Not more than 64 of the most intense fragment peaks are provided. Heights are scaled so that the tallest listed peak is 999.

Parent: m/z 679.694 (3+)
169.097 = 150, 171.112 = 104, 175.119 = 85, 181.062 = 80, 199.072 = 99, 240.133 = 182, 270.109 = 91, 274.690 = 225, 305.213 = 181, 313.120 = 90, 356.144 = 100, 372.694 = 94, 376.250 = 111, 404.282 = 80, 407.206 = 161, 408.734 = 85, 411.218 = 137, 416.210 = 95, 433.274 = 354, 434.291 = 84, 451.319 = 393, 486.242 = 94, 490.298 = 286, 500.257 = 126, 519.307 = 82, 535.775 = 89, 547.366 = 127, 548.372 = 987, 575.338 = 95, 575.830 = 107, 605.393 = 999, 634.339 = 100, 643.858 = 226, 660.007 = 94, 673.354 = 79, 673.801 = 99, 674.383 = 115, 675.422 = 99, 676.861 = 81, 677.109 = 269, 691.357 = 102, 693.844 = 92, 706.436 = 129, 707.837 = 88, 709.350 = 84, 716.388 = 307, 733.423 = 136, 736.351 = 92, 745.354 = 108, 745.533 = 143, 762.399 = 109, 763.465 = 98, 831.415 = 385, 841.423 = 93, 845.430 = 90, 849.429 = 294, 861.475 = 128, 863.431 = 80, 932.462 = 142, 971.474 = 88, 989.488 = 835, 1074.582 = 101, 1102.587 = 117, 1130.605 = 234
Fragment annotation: 451.319: y(1) +K(+304.21), 548.372: y(2) +P, 274.690: y(2)²⁺, 605.393: y(3) +G, 706.436: y(4) +T, 763.465: y(5) +G, 433.274: b(1) +(+304.21)-Q, 490.298: b(2) +G, 716.388: b(4) +PE, 845.430: b(5) +E, 932.462: b(6) +S, 989.488: b(7) +G, 434.291: y(1)-NH3, 861.475: y(6)-NH3, 971.474: b(7)-H2O, 171.112: GL internal, 356.144: PEE internal, 305.213: intact tag
Possible sequences:
- (+304.21)-QGPEESGLGDGTGPK(+304.21) (confidence 99%)
Chemical formula: C74[13C]14H143N19[15N]4O31
Intensity explained: 49%
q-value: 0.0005
Order taken from the database: P3-E4, L8-D10

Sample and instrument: Species sampled: Homo sapiens. Digestion: trypsin. Setup: Orbitrap Astral, HCD.